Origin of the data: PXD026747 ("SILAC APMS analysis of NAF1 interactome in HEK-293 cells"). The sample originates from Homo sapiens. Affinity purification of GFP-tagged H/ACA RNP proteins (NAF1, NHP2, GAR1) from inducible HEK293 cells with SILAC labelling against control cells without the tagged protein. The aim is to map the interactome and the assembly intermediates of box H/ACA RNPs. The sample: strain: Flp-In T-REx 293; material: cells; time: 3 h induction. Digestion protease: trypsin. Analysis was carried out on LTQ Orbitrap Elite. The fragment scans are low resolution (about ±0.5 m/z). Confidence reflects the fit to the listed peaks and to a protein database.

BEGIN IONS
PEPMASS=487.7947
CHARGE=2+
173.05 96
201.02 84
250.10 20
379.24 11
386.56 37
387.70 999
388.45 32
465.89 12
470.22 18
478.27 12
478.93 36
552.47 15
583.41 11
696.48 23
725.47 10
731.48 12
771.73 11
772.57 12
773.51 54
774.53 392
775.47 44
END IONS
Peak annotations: 387.70: y7^2; 774.53: y7; 173.05: a2; 201.02: b2; 775.47: y7+i; 478.93: precursor-H2O^2; 250.10: y2; 379.24: y3; 725.47: b7
Call: SIPNLAEVK(+4), probability 70%; or other, probability 30%
Precursor neutral mass: 973.575 Da